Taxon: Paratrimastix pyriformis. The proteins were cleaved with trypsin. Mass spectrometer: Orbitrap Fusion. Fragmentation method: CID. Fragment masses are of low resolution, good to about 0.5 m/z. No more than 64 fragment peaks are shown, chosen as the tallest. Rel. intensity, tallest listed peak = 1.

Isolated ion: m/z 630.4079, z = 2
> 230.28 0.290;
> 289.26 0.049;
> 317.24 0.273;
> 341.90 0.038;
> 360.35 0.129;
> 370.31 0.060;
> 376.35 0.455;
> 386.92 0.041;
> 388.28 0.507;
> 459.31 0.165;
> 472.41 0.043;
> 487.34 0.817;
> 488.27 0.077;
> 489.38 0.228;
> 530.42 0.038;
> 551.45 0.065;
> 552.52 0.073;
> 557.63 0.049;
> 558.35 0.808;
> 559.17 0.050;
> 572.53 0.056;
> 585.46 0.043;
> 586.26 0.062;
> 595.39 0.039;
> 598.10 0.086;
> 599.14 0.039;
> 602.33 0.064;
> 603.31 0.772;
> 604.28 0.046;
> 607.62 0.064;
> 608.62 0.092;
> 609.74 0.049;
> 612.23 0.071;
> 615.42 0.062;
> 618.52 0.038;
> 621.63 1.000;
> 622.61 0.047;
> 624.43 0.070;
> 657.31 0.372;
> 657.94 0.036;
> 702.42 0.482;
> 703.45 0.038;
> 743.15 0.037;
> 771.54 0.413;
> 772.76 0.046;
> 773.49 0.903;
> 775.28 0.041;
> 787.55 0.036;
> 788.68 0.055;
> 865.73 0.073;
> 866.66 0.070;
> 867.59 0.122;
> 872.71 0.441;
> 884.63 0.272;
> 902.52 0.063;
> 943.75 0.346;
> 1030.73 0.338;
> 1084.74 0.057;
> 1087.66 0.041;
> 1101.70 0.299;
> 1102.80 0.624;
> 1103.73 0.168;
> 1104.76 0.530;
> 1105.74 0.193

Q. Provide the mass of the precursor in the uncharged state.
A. 1258.801 Da, found by subtracting 1.00728 from the m/z and multiplying the difference by 2.

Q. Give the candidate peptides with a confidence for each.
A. [TMT6plex]-SAVAVNLK[TMT6plex]
Estimated probability: 99%

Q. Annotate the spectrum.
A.
mz,ion
289.26,a1
317.24,b1
360.35,a2
370.31,b2-H2O
376.35,y1
388.28,b2
459.31,a3
487.34,b3
488.27,b3 M+1
489.38,y2
530.42,a4
558.35,b4
559.17,b4 M+1
585.46,y3-H2O
603.31,y3
604.28,y3 M+1
621.63,parent-H2O²⁺
657.31,b5
702.42,y4
703.45,y4 M+1
771.54,b6
773.49,y5
867.59,b7-NH3
872.71,y6
884.63,b7
943.75,y7

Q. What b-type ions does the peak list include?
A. b1, b2, b3, b4, b5, b6 and b7.